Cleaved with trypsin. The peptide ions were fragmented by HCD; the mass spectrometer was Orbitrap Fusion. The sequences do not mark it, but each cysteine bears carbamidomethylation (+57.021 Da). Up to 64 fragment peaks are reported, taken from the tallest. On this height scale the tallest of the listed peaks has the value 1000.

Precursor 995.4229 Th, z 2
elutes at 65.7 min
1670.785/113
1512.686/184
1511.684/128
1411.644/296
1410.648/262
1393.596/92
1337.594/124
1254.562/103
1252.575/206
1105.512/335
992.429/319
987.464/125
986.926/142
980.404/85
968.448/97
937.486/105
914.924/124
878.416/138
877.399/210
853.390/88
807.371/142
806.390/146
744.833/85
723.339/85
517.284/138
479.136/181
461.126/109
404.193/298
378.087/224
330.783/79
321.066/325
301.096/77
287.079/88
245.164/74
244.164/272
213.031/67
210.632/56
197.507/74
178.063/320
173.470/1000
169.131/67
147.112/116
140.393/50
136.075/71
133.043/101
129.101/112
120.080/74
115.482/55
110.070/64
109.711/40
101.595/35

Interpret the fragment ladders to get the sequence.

Neutral precursor mass: 1988.831 Da, from m/z 995.4229 at charge 2+.

y-ion ladder, read starting at the C-terminus, from H2O plus a proton (19.018):
y1 147.112: +128.094 = K
y2 244.164: +97.052 = P
y3 404.193: +160.029 = C(+57.02)
y ion 877.399: +473.206 = a gap, left open
y ion 992.429: +115.030 = D
y ion 1105.512: +113.083 = L/I
y ion 1252.575: +147.063 = F
y ion 1410.648: +158.073 = possibly A + S, or G + T
y ion 1511.684: +101.036 = T
Subtracting the last y ion from MH+: 478.15 = a gap, left open

In the b series, reading runs from the N-terminus and begins at a proton (1.007):
b2 321.066: +320.059 = maybe C(+57.02) + C(+57.02)
b3 378.087: +57.021 = G
b4 479.136: +101.049 = T

These steps get as far as [320.059]GTT[158.073]FLD[473.206]CPK, leaving the gaps open. Mass does not tell L from I, so L stands for either.

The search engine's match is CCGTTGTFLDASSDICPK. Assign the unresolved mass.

C[Carbamidomethyl]C[Carbamidomethyl] accounts for the 320.059 gap (calc. 320.061).
GT accounts for the 158.073 gap (calc. 158.069).
ASSDI accounts for the 473.206 gap (calc. 473.212).
Whole peptide: calculated 1988.828 Da, measured 1988.831.

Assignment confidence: 0.99
Identified fragments: 147.11 y1, 244.16 y2, 404.19 y3, 877.40 y8, 992.43 y9, 1105.51 y10, 1252.58 y11, 1410.65 y13, 1511.68 y14, 321.07 b2, 378.09 b3, 479.14 b4, 129.10 y1-H2O, 461.13 b4-H2O, 133.04 a1, 120.08 F immonium, 1411.64 y13 13C, 1512.69 y14 13C